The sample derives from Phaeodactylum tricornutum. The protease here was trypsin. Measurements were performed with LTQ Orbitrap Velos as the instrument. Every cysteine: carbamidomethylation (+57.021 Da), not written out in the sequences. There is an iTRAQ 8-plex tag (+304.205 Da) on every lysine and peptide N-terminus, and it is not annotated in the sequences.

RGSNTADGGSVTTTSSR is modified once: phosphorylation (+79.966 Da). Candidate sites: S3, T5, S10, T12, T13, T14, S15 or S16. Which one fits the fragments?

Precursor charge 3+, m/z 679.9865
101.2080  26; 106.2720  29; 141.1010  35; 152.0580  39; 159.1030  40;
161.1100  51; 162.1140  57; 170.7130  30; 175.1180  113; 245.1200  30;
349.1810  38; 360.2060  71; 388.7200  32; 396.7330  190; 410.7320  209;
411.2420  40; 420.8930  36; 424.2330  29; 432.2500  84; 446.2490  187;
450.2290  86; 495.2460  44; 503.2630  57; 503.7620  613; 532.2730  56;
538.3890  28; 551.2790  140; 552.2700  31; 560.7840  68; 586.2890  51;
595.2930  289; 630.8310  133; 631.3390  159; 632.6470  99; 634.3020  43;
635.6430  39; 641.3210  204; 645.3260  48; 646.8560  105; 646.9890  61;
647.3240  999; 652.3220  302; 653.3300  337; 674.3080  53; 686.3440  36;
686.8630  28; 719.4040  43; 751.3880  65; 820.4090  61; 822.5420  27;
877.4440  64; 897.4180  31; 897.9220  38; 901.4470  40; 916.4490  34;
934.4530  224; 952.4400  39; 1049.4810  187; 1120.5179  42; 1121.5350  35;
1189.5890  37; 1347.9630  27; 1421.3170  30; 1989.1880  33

Modification site S10, peptide RGSNTADGGS[Phospho]VTTTSSR. Ion evidence (y(6) at 652.3220 and y(7) at 751.3880) fits S10, not T12. Looking at y(5) at 551.2790, y(6) at 652.3220 and y(7) at 751.3880, the match is with S10, not with T13. y(4) at 450.2290, y(5) at 551.2790 and y(6) at 652.3220 will fit S10 but will not fit T14.

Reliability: 0.99
Fragment matches:
y(1)	175.1180
y(2)-NH3	245.1200
y(3)	349.1810
b(4)++	360.2060
b(5)++	410.7320
b(6)++	446.2490
y(4)	450.2290
b(7)-NH3++	495.2460
b(7)++	503.7620
b(8)++	532.2730
y(5)	551.2790
b(9)-NH3++	552.2700
b(9)++	560.7840
b(10)-H3PO4++	595.2930
prec-H3PO4+++	647.3240
y(6)	652.3220
prec-NH3+++	674.3080
b(4)	719.4040
y(7)	751.3880
y(8)-H3PO4	820.4090
y(10)-H3PO4	934.4530
y(11)-H3PO4	1049.4810
y(12)-H3PO4	1120.5179
b(10)-H3PO4	1189.5890